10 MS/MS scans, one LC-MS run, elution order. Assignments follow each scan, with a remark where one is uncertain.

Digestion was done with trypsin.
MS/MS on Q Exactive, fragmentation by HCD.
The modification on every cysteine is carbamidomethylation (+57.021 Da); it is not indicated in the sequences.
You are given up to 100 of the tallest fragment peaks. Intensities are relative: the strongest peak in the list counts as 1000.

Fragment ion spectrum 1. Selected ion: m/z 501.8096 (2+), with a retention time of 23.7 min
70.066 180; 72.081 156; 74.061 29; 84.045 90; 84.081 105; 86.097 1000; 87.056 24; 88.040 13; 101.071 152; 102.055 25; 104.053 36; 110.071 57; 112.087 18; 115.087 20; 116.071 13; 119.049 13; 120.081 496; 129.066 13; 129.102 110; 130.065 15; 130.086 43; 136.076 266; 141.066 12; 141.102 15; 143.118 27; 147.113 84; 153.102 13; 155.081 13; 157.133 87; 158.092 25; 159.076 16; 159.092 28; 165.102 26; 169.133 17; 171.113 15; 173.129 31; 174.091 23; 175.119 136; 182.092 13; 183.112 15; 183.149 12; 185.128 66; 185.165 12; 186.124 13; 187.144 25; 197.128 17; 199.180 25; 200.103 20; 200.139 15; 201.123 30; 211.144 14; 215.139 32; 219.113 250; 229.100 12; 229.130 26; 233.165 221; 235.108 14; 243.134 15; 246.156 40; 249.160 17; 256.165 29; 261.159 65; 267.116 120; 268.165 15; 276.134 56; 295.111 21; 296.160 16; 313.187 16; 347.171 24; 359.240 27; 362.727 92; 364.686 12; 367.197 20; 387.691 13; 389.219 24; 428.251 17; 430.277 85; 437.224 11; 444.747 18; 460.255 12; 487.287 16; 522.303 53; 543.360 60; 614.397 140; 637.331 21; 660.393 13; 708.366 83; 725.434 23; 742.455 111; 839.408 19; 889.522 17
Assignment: IFQAIAIAR
Confidence: low, 50%
Competing matches: IFQALAIAR [low, 50%]
Precursor neutral mass: 1001.605 Da
Matched peaks, assuming the first:
ion	m/z
y1 +R	175.12
y2 +A	246.16
y3 +I	359.24
y4 +A	430.28
y5 +I	543.36
y6 +A	614.40
y7 +Q	742.46
y8 +F	889.52
b2 +IF	261.16
b3 +Q	389.22
b4 +A	460.26
y1-17	158.09
y2-17	229.13
y7-17	725.43
a2	233.17
AI-28 internal	157.13
AI internal	185.13
QA internal	200.10
AIA internal	256.17
FQ internal	276.13
QAI internal	313.19
FQA internal	347.17
immonium Q-17	84.05
immonium L/I	86.10
immonium Q	101.07
immonium R-17	112.09
immonium F	120.08

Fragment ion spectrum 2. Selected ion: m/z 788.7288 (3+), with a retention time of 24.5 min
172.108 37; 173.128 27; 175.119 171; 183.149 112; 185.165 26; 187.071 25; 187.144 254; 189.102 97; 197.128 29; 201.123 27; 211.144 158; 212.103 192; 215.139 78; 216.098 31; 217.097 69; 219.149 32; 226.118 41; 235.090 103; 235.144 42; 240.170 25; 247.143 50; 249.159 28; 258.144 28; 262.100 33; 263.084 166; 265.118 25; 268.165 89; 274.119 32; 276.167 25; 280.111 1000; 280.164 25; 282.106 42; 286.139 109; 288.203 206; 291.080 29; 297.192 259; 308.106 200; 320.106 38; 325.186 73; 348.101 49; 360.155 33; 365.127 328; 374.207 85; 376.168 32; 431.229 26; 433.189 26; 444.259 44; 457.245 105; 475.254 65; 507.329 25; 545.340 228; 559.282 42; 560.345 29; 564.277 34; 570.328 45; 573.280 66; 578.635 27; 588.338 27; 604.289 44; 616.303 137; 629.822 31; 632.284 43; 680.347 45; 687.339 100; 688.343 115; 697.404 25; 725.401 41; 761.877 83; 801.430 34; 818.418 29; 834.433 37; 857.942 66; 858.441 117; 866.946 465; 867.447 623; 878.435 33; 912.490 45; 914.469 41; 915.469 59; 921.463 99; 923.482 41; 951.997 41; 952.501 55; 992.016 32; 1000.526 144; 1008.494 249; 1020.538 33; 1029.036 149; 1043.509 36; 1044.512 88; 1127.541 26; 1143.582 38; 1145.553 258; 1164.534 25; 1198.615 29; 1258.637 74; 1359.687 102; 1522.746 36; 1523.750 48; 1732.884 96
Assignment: CFGPGLPLYTLHSSSSDKELR
Confidence: very high, 99%
Modified residues: only the fixed ones | Molecular formula: C104H162N28O33S | Precursor neutral mass: 2363.165 Da
Matched peaks:
ion	m/z
y1 +R	175.12
y2 +L	288.20
y4 +KE	545.34
y6^2 +SD	374.21
y7 +S	834.43
y8 +S	921.46
y9 +S	1008.49
y10 +H	1145.55
y10^2	573.28
y11 +L	1258.64
y11^2	629.82
y12 +T	1359.69
y12^2	680.35
y13 +Y	1522.75
y13^2	761.88
y14^2 +L	818.42
y15 +P	1732.88
y15^2	866.95
y16^2 +L	923.48
y17^2 +G	952.00
y18^2 +P	1000.53
y19^2 +G	1029.04
b2 +CF	308.11
b3 +G	365.13
b6 +PGL	632.28
y10-18	1127.54
y10-18^2	564.28
y15-18^2	857.94
y15-17^2	858.44
y18-17^2	992.02
a2	280.11
a6	604.29
LP-28 internal	183.15
TL-28 internal	187.14
TL-18 internal	197.13
LP internal	211.14
GPG internal	212.10
TL internal	215.14
KE internal	258.14
SSS internal	262.10
YT internal	265.12
PGL internal	268.17
GPGL internal	325.19
PLYT internal	475.25
PLYTL internal	588.34
PLYTLH internal	725.40
y15^2 13C	867.45
y17^2 13C	952.50
y13 13C	1523.75

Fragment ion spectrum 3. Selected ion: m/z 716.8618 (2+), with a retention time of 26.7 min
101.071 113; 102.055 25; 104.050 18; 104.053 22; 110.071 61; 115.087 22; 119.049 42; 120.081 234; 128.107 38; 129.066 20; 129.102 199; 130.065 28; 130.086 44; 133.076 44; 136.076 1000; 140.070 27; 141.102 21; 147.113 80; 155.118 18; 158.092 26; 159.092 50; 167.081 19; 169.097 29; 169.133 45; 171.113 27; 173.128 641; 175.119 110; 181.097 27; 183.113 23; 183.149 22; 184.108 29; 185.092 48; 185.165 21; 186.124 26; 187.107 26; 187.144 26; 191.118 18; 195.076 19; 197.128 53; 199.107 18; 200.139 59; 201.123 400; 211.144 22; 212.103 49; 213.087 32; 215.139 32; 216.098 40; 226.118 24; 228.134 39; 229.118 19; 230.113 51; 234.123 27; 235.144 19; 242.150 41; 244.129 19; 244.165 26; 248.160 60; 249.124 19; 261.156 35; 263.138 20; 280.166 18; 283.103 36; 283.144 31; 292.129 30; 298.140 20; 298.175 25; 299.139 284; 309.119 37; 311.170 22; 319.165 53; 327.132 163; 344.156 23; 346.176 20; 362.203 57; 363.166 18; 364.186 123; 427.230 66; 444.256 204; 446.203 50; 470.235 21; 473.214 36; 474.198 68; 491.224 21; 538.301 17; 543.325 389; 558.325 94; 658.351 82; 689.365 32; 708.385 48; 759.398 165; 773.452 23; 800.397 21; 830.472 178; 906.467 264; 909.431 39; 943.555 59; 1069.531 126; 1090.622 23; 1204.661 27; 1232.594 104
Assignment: TVYYFTDVPTAR
Confidence: very high, 99%
Modified residues: none | Molecular formula: C67H97N15O20 | Precursor neutral mass: 1431.709 Da
Matched peaks:
ion	m/z
y1 +R	175.12
y4 +PTA	444.26
y5 +V	543.33
y6 +D	658.35
y7 +T	759.40
y8 +F	906.47
y9 +Y	1069.53
y10 +Y	1232.59
b2 +TV	201.12
b3 +Y	364.19
y1-17	158.09
y4-17	427.23
b2-18	183.11
b3-18	346.18
a2	173.13
VP-28 internal	169.13
PT-28 internal	171.11
PT-18 internal	181.10
VP internal	197.13
PT internal	199.11
VY-28 internal	235.14
FT internal	249.12
VY internal	263.14
VPT-18 internal	280.17
VPT internal	298.18
YY-28 internal	299.14
YY internal	327.13
immonium F	120.08
immonium Y	136.08

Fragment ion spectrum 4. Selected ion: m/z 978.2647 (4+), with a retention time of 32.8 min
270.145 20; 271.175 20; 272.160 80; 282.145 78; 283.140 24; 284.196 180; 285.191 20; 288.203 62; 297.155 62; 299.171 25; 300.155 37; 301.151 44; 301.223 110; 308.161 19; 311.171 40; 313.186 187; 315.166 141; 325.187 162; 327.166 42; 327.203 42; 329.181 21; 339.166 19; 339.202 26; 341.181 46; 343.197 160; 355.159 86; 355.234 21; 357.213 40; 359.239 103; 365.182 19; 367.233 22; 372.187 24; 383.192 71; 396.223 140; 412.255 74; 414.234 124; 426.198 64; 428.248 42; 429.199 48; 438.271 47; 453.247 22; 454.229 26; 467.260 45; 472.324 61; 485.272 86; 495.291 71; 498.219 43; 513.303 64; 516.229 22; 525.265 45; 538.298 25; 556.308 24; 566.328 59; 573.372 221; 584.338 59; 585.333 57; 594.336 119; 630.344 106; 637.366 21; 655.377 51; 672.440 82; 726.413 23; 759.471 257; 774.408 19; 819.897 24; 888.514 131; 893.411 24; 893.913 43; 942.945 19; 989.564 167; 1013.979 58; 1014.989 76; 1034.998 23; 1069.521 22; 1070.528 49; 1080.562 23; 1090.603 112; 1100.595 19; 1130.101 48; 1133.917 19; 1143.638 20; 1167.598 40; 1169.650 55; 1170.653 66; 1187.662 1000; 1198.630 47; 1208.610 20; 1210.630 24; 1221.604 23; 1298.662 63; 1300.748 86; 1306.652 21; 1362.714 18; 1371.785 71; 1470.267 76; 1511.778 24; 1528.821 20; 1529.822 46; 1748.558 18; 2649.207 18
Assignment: VALQTAAAVM(+15.99)GGTQSLHTNSRDEALALPTTESVTIALR
Confidence: high, 90%
Modified residues: oxidation on M10 | Molecular formula: C165H281N49O58S | Precursor neutral mass: 3909.030 Da
Matched peaks:
ion	m/z
y2 +LR	288.20
y3 +A	359.24
y4 +I	472.32
y5 +T	573.37
y6 +V	672.44
y7 +S	759.47
y8 +E	888.51
y9 +T	989.56
y10 +T	1090.60
y11 +P	1187.66
y11^2	594.34
y12 +L	1300.75
y13 +A	1371.79
b3 +VAL	284.20
b4 +Q	412.26
b5 +T	513.30
b6 +A	584.34
b7 +A	655.38
b8 +A	726.41
b30^2	1511.78
y2-17	271.18
y11-18	1169.65
y11-18^2	585.33
b6-18	566.33
b7-18	637.37
PTT-18 internal	282.15
QTA-18 internal	283.14
PTT internal	300.16
QTA internal	301.15
QSL-18 internal	311.17
ALQ internal	313.19
TAAA internal	315.17
LQT-18 internal	325.19
QSL internal	329.18
LQT internal	343.20
QTAA internal	372.19
ALQT internal	414.23
DEAL internal	429.20
PTTES internal	516.23
y11-18 13C	1170.65

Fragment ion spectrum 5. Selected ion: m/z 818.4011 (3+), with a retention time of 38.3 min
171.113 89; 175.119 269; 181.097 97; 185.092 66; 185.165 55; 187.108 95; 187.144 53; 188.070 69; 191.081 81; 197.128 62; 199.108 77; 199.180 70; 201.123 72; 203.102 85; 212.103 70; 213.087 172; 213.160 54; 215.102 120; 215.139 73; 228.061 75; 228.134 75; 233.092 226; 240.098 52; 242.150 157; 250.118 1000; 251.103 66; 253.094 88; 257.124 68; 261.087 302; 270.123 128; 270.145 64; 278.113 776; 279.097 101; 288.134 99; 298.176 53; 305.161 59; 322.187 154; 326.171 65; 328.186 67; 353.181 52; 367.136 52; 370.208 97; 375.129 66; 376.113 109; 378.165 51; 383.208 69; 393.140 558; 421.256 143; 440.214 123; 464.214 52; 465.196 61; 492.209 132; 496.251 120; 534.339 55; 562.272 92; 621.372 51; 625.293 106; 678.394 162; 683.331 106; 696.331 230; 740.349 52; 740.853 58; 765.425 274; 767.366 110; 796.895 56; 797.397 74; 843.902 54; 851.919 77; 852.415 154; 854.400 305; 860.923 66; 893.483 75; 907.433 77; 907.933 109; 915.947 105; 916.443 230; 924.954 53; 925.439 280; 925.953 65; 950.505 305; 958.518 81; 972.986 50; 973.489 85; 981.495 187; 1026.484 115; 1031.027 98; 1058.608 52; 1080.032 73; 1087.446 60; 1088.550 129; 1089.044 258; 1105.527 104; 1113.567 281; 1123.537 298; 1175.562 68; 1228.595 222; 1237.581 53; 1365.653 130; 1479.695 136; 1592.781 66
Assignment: NYDVLQQLNHDYGQSGSIVFR
Confidence: very high, 99%
Modified residues: none | Molecular formula: C108H161N31O35 | Precursor neutral mass: 2452.181 Da
Matched peaks:
ion	m/z
y1 +R	175.12
y2 +F	322.19
y3 +V	421.26
y4 +I	534.34
y5 +S	621.37
y6 +G	678.39
y7 +S	765.43
y8 +Q	893.48
y9 +G	950.51
y10 +Y	1113.57
y11 +D	1228.60
y12 +H	1365.65
y12^2	683.33
y13 +N	1479.70
y13^2	740.35
y14 +L	1592.78
y14^2	796.90
y15^2 +Q	860.92
y16^2 +Q	924.95
y17^2 +L	981.50
y18^2 +V	1031.03
b2 +NY	278.11
b3 +D	393.14
b4 +V	492.21
y2-17	305.16
y15-18^2	851.92
y15-17^2	852.42
y16-18^2	915.95
y16-17^2	916.44
y17-17^2	972.99
y19-17^2	1080.03
b2-17	261.09
b3-18	375.13
b3-17	376.11
a2	250.12
a4	464.21
VL-28 internal	185.17
DV-28 internal	187.11
SI internal	201.12
VL internal	213.16
DV internal	215.10
LN internal	228.13
LQ internal	242.15
YD-28 internal	251.10
HD internal	253.09
QQ internal	257.12
YD internal	279.10
DVL internal	328.19
NHD internal	367.14
LQQ internal	370.21
YDV internal	378.17
y13^2 13C	740.85
y14^2 13C	797.40
y17-17^2 13C	973.49

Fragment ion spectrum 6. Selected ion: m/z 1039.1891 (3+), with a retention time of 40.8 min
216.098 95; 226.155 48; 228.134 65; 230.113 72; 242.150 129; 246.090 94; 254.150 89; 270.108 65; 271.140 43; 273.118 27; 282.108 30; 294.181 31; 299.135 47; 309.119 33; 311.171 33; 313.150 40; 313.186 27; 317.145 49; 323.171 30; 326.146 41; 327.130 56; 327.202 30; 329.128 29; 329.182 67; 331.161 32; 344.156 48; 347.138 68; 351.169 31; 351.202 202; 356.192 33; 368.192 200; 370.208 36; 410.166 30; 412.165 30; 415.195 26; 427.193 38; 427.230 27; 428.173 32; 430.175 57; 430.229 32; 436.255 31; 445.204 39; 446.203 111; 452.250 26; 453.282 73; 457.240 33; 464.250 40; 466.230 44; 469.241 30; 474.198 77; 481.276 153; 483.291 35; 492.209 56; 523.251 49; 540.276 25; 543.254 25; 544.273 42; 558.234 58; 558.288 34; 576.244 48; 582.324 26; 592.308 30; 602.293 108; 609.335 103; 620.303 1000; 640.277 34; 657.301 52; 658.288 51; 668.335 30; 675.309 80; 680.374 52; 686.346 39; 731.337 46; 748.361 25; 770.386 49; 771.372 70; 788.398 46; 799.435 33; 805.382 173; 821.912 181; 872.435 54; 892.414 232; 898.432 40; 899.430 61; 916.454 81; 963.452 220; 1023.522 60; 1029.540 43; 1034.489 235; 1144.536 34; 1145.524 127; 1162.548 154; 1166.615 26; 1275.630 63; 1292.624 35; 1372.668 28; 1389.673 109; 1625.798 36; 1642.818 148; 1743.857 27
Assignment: MNTTQVLGALQSQTPGVNIQAASGQPGDGFK
Confidence: very high, 99%
Modified residues: none | Molecular formula: C132H215N39O46S | Precursor neutral mass: 3114.545 Da
Matched peaks:
ion	m/z
y2 +FK	294.18
y3 +G	351.20
y4 +D	466.23
y5 +G	523.25
y6 +P	620.30
y7 +Q	748.36
y8 +G	805.38
y9 +S	892.41
y10 +A	963.45
y11 +A	1034.49
y12 +Q	1162.55
y13 +I	1275.63
y14 +N	1389.67
y17 +PGV	1642.82
y17^2	821.91
y18 +T	1743.86
y18^2	872.44
b2 +MN	246.09
b3 +T	347.14
b5 +TQ	576.24
b6 +V	675.31
b7 +L	788.40
b9 +GA	916.45
b10 +L	1029.54
y6-18	602.29
y7-17	731.34
y12-18	1144.54
y12-17	1145.52
y17-17	1625.80
b3-18	329.13
b4-18	430.18
b5-18	558.23
b6-18	657.30
b6-17	658.29
b7-18	770.39
b7-17	771.37
b9-17	899.43
NT internal	216.10
QV internal	228.13
TQ internal	230.11
LQ internal	242.15
PGV internal	254.15
PGD internal	270.11
GVN internal	271.14
SGQ internal	273.12
NTT-18 internal	299.14
TQV-18 internal	311.17
TTQ-18 internal	313.15
ALQ internal	313.19
NTT internal	317.15
QSQ-18 internal	326.15
PGDG internal	327.13
VNI internal	327.20
TQV internal	329.18
TTQ internal	331.16
QSQ internal	344.16
NIQ internal	356.19
PGVN internal	368.19
GALQ internal	370.21
NIQA internal	427.23
TTQV internal	430.23
NTTQ internal	445.20
LQSQ internal	457.24
PGDGF internal	474.20
PGVNI internal	481.28
PGVNIQ internal	609.34

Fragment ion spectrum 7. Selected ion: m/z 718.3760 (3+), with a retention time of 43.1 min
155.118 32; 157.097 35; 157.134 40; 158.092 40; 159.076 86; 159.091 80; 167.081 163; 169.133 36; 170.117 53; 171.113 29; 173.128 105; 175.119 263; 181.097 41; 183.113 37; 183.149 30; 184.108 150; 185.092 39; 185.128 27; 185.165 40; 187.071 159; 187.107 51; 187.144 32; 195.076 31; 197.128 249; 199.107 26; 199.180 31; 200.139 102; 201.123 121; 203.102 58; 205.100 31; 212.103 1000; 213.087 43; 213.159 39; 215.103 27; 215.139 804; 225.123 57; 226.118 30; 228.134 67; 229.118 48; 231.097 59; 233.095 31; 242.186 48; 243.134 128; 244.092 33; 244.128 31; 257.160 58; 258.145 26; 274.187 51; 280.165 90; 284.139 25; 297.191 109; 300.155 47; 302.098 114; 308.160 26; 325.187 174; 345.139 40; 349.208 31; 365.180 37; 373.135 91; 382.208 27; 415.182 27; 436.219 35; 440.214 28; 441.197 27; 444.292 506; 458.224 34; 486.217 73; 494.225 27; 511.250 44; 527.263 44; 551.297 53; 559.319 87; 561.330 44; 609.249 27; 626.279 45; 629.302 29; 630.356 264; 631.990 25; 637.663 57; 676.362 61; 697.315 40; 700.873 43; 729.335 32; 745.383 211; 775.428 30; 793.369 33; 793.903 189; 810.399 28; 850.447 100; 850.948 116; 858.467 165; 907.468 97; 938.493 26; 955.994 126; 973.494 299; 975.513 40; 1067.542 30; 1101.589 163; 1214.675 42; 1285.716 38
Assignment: ELPNIGEDALKDLDADGIVR
Confidence: very high, 99%
Modified residues: none | Molecular formula: C92H153N25O34 | Precursor neutral mass: 2152.106 Da
Matched peaks:
ion	m/z
y1 +R	175.12
y2 +V	274.19
y4 +GI	444.29
y5 +D	559.32
y5^2	280.17
y6 +A	630.36
y7 +D	745.38
y8 +L	858.47
y9 +D	973.49
y10 +K	1101.59
y10^2	551.30
y11 +L	1214.68
y12 +A	1285.72
y13^2 +D	700.87
y15^2 +GE	793.90
y16^2 +I	850.45
y17^2 +N	907.47
y18^2 +P	955.99
y18^3	637.66
b2 +EL	243.13
y1-17	158.09
y2-17	257.16
b2-18	225.12
b4-18	436.22
a2	215.14
AL-28 internal	157.13
GE-28 internal	159.08
IG internal	171.11
PN-28 internal	184.11
AL internal	185.13
IV-28 internal	185.17
GE internal	187.07
NI-28 internal	200.14
DL-28 internal	201.12
PN internal	212.10
IV internal	213.16
NI internal	228.13
DL internal	229.12
LK internal	242.19
ADG internal	244.09
KD internal	244.13
IGE internal	300.16
GED internal	302.10
LPN internal	325.19
GEDA internal	373.14
PNIG internal	382.21
IGED internal	415.18
PNIGE internal	511.25
PNIGED internal	626.28
y16^2 13C	850.95

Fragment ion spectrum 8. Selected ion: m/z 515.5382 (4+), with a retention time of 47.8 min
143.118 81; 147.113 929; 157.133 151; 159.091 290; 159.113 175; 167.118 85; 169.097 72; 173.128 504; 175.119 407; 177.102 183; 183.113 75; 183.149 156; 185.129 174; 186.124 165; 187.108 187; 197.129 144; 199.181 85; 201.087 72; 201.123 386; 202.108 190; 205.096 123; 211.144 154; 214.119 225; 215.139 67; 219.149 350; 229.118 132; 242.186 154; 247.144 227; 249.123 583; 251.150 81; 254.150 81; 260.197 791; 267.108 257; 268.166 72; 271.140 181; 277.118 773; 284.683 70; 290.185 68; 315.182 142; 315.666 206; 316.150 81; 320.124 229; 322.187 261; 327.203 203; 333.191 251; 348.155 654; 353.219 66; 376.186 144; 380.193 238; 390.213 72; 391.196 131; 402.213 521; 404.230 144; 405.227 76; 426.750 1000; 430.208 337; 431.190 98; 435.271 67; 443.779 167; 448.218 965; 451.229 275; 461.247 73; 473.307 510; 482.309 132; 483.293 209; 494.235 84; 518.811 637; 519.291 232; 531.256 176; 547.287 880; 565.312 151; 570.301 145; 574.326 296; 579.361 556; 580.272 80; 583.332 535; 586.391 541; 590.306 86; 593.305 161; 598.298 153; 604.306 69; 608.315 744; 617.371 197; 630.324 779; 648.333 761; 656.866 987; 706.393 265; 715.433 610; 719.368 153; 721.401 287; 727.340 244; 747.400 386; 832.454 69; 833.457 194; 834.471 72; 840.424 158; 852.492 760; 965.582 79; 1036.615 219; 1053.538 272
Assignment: KGFDVTVFEALHEIGGVLK
Confidence: very high, 99%
Modified residues: none | Molecular formula: C96H151N23O27 | Precursor neutral mass: 2058.124 Da
Matched peaks:
ion	m/z
y1 +K	147.11
y2 +L	260.20
y5 +GGV	473.31
y6 +I	586.39
y7 +E	715.43
y8 +H	852.49
y8^2	426.75
y9 +L	965.58
y9^2	483.29
y10 +A	1036.62
y10^2	518.81
y11^2 +E	583.33
y12^2 +F	656.87
y13^2 +V	706.39
b2 +KG	186.12
b3 +F	333.19
b4 +D	448.22
b5 +V	547.29
b6 +T	648.33
b7 +V	747.40
y2-18	242.19
y11-18^2	574.33
b2-17	169.10
b3-18	315.18
b4-18	430.21
b4-17	431.19
b6-18	630.32
b6-18^2	315.67
a5	519.29
AL-28 internal	157.13
VT-28 internal	173.13
GF-28 internal	177.10
VT-18 internal	183.11
AL internal	185.13
EA internal	201.09
VT internal	201.12
GF internal	205.10
GGV internal	214.12
VF-28 internal	219.15
VF internal	247.14
FE-28 internal	249.12
LH internal	251.15
HE internal	267.11
FE internal	277.12
DVT internal	316.15
GFD internal	320.12
ALH internal	322.19
IGGV internal	327.20
FEA internal	348.16
VFE internal	376.19
LHE internal	380.19
EALH internal	451.23

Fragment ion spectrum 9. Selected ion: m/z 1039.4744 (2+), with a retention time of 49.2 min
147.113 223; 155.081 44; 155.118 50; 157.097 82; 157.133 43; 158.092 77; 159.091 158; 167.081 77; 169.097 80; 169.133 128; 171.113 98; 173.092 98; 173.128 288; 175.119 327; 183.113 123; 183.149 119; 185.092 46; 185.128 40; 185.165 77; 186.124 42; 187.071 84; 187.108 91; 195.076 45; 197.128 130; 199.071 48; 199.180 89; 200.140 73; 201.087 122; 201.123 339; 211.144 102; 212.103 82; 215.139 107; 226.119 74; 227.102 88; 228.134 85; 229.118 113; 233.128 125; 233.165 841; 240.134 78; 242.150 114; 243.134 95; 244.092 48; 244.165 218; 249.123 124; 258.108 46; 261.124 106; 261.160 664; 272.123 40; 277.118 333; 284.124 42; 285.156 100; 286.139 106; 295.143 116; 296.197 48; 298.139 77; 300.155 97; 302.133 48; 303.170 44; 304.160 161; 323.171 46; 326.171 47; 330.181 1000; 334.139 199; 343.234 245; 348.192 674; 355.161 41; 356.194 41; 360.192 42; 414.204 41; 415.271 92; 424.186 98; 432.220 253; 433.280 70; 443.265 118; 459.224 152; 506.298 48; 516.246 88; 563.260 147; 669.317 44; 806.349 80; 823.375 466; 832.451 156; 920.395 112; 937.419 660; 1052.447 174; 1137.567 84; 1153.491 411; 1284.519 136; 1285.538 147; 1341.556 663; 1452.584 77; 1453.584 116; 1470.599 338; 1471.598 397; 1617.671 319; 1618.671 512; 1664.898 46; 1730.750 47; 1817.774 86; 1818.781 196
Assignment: FIAIFEGM(+15.99)TDNPYMQER
Confidence: very high, 99%
Modified residues: oxidation on M8 | Molecular formula: C92H136N22O29S2 | Precursor neutral mass: 2076.934 Da
Matched peaks:
ion	m/z
y1 +R	175.12
y2 +E	304.16
y3 +Q	432.22
y4 +M	563.26
y6 +PY	823.38
y7 +N	937.42
y8 +D	1052.45
y9 +T	1153.49
y15	1817.77
b2 +FI	261.16
y1-17	158.09
y6-17	806.35
y7-17	920.40
a2	233.17
FEG internal	334.14

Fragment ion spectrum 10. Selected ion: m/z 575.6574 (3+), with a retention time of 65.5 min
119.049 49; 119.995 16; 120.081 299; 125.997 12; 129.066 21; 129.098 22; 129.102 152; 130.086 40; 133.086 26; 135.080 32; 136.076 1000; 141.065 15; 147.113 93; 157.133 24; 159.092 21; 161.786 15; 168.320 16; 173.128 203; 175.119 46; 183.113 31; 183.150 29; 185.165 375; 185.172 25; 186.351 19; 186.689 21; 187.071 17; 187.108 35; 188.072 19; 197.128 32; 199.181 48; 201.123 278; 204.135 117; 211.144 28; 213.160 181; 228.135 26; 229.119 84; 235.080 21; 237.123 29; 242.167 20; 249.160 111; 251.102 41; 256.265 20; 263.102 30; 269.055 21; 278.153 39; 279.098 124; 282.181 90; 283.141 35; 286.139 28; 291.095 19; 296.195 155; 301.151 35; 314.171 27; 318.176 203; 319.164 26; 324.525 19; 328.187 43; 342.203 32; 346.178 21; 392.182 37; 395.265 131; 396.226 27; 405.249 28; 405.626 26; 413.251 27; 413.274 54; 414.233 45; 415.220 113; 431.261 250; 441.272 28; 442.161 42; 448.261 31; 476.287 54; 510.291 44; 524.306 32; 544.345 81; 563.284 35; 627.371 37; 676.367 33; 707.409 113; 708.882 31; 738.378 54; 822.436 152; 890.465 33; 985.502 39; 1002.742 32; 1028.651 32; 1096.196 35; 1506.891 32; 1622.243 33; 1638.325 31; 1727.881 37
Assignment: LVTVVDIYDYILNGK
Confidence: very high, 99%
Modified residues: none | Molecular formula: C81H129N17O24 | Precursor neutral mass: 1723.950 Da
Matched peaks:
ion	m/z
y1 +K	147.11
y2 +G	204.14
y3 +N	318.18
y4 +L	431.26
y5 +I	544.35
y6 +Y	707.41
y7 +D	822.44
y8 +Y	985.50
b2 +LV	213.16
b4 +TV	413.27
b6 +VD	627.37
y1-18	129.10
y1-17	130.09
y2-17	187.11
y3-17	301.15
y4-18	413.25
y4-17	414.23
b3-18	296.20
b4-18	395.27
a2	185.17
VT-28 internal	173.13
VT-18 internal	183.11
VT internal	201.12
LN internal	228.14
DI internal	229.12
YD-28 internal	251.10
YD internal	279.10
VVD internal	314.17
VDI internal	328.19
DIY internal	392.18
TVVD internal	415.22
YDY internal	442.16
immonium Y	136.08